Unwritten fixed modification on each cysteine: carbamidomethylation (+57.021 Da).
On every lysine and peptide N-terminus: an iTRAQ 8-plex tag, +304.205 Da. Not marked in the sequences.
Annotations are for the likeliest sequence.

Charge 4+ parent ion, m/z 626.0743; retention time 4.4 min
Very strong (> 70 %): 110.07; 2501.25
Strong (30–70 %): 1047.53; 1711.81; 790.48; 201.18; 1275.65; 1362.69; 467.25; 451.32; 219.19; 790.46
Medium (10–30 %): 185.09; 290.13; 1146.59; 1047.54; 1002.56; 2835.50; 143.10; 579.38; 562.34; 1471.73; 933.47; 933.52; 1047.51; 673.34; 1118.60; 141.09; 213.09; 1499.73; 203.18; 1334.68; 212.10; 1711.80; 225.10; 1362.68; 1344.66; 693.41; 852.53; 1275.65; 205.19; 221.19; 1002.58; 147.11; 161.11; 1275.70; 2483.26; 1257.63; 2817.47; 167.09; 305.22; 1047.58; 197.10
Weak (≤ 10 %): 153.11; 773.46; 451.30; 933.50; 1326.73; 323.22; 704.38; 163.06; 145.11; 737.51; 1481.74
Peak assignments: 110.07 is H immonium, 212.10 is int PN, 451.32 is y1, 467.25 is b5(2+), 562.34 is y2-NH3, 579.38 is y2, 673.34 is b9-NH3(2+), 693.41 is y3, 773.46 is y4-NH3, 790.48 is y4, 933.50 is b5, 1002.56 is y6, 1047.54 is b6, 1118.60 is a7, 1146.59 is b7, 1257.63 is b8-H2O, 1275.65 is b8, 1334.68 is a9, 1344.66 is b9-H2O, 1362.68 is b9, 1471.73 is a10, 1481.74 is b10-H2O, 1499.73 is b10, 1711.81 is b12
Likeliest peptide: RVEEDNVESHPDPNQK
How sure: high
Next best: none close
PTMs: only the fixed ones
Molecular formula: C91[13C]14H169N31[15N]2O37
Calculated mass: 2500.2768 Da
Share of listed intensity explained: 45%
Residues the ladder does not order: R1-D5, P11-D12

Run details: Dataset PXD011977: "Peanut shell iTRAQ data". Organism of origin: Arachis hypogaea. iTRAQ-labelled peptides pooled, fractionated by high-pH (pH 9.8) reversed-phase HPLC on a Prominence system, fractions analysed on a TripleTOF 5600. Experimental condition: run type: fraction series; material: shell; extract: high-pH reversed-phase peptide fraction; itraq channels: mixed treatment conditions. Digest: trypsin. Spectra from TripleTOF 5600.